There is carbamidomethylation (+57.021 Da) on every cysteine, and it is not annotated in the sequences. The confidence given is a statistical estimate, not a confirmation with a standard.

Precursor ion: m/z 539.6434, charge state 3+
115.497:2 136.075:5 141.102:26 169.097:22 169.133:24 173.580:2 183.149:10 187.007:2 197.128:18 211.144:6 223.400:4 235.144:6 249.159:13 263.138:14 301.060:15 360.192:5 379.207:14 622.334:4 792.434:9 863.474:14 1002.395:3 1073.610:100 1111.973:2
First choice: APVYIPLAGLKDFGR (90%)
Intensity explained: 86%
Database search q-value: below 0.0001
Protein match: Uncharacterized protein (NVIE_017090, A0A060HS38)
Position in protein: 5-19
Organism: Nitrososphaera viennensis
Neutral mass: 1615.908 Da
Order not shown by the fragments: A1-P2, V3-I5, P6-L7, G9-L10, K11-D12, F13-R15
Peak assignments: immonium Y at 136.075, a2 at 141.102, b2 at 169.097, int. PV-CO at 169.133, int. IP-CO at 183.149, int. PV at 197.128, int. IP at 211.144, int. VY-CO at 235.144, int. VY at 263.138, int. PVY at 360.192, y3 at 379.207, y5 at 622.334, y7 at 792.434, y8 at 863.474, y10 at 1073.610

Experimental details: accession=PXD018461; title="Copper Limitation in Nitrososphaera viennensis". This one is from Nitrososphaera viennensis EN76. Sample details: strain: EN76; material: cells; treatment: copper limitation (TETA chelator); time: 13 days; extract: TRIzol protein extract. Digest: trypsin. Which instrument? Q Exactive Plus. Where isotope peaks gave a fragment's charge, it was converted to its singly charged m/z.